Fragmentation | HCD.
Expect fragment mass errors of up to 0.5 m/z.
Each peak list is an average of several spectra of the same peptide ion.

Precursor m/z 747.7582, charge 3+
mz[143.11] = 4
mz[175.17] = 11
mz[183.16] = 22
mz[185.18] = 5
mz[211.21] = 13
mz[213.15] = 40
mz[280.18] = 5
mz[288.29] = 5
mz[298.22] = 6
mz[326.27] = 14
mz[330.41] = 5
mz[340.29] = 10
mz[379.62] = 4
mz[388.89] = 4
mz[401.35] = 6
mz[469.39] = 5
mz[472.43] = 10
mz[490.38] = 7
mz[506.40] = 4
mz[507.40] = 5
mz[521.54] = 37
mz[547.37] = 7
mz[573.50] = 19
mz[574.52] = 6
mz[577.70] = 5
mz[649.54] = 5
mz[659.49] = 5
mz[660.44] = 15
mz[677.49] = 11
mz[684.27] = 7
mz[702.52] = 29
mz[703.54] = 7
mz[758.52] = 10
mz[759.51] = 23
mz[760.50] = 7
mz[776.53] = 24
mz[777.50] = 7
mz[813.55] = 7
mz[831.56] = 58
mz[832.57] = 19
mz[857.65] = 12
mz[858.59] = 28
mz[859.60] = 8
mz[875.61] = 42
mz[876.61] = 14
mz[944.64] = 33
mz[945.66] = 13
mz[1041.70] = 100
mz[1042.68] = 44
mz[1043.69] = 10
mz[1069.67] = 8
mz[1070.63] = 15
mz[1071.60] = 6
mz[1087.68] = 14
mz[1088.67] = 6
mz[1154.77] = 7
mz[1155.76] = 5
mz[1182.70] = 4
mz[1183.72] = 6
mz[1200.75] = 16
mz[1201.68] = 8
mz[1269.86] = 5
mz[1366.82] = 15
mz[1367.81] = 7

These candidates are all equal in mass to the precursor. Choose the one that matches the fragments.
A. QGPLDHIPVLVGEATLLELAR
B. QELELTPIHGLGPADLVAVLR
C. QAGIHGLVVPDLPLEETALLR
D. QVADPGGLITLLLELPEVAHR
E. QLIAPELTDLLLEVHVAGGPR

C, which is QAGIHGLVVPDLPLEETALLR.

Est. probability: 0.99
Marked peaks:
y1	175.17
y2	288.29
y3	401.35
y4	472.43
y5	573.50
y6	702.52
y7	831.56
y8	944.64
y9	1041.70
y9++	521.54
y10	1154.77
y11	1269.86
y12	1366.82
y12++	684.27
b5	507.40
b7	677.49
b8	776.53
b8++	388.89
b9	875.61
b11	1087.68
b12	1200.75
y7-H2O	813.55
b2-NH3	183.16
b5-NH3	490.38
b6-NH3	547.37
b7-H2O	659.49
b7-NH3	660.44
b8-H2O	758.52
b8-NH3	759.51
b9-H2O	857.65
b9-NH3	858.59
b11-H2O	1069.67
b11-NH3	1070.63
b12-H2O	1182.70
b12-NH3	1183.72
y5 isotope	574.52
y6 isotope	703.54
b8-NH3 isotope	760.50
b8 isotope	777.50
y7 isotope	832.57
b9-NH3 isotope	859.60
b9 isotope	876.61
y8 isotope	945.66
y9 isotope	1042.68
b11-NH3 isotope	1071.60
b11 isotope	1088.67
y10 isotope	1155.76
b12 isotope	1201.68
y12 isotope	1367.81